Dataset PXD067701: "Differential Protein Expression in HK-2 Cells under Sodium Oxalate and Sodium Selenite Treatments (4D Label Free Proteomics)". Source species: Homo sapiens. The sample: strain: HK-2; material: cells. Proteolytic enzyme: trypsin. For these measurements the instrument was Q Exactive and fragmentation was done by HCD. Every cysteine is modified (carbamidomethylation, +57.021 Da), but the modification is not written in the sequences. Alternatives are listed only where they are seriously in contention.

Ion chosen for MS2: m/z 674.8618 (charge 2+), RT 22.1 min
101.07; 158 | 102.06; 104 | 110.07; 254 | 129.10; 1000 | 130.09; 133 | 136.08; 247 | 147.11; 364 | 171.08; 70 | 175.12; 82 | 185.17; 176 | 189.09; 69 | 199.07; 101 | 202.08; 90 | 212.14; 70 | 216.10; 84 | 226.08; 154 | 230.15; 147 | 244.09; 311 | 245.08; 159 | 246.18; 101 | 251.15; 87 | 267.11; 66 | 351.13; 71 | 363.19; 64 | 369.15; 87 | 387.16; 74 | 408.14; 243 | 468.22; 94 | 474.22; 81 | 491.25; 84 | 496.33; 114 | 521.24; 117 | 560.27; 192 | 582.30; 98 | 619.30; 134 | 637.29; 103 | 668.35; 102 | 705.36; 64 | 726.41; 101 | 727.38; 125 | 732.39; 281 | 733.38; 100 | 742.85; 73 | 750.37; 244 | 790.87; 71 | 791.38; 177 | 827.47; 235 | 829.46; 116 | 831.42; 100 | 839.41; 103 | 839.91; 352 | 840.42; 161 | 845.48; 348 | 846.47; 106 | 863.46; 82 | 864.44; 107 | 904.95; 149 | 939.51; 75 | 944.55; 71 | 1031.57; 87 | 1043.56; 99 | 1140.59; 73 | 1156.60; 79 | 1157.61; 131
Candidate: ESTSVLLQQSEK (0.99)
Mods: none
Theoretical neutral mass: 1347.6882 Da
Bonds covered: 8 of 11
Protein: Desmoglein-2 (DSG2, Q14126)
Observed mass: 1347.709 Da
Cleavage: one end was not made by the enzyme
Annotated peaks: 129.10 [y1-H2O], 147.11 [y1], 845.48 [y7], 732.39 [y6], 827.47 [y7-H2O], 101.07 [immonium Q], 619.30 [y5], 130.09 [y1-NH3], 102.06 [a1], 199.07 [b2-H2O], 1031.57 [y9], 491.25 [y4], 474.22 [y4-NH3], 944.55 [y8], 189.09 [a2], 363.19 [y3]